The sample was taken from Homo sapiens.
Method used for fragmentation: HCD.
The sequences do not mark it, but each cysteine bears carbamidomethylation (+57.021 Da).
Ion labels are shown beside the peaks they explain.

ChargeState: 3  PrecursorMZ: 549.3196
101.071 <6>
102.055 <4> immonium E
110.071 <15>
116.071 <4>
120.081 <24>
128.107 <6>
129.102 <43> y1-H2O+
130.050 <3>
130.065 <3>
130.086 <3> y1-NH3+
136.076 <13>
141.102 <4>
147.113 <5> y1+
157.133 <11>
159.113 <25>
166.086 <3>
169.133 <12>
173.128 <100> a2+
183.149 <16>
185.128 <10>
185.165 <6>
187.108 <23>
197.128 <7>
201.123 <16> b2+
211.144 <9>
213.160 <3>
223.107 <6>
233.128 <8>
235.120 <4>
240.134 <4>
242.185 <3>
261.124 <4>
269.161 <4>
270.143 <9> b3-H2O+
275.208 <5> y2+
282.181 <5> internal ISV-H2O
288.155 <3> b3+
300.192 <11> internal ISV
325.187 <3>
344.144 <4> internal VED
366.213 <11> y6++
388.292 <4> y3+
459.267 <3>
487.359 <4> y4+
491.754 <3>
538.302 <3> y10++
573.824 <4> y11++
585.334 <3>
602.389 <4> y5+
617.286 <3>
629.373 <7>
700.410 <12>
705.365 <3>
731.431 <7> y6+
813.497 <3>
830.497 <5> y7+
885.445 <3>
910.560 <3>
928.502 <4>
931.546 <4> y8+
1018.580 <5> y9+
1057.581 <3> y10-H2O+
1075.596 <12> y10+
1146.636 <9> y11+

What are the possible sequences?
SISVLAGSTVEDVLKK
How sure: 99%

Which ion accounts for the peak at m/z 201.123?
The ion observed at m/z 201.123 is b2+. It represents the first 2 residues (SI), charge 1+.

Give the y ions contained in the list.
y1, y2, y3, y4, y5, y6, y7, y8, y9, y10 and y11.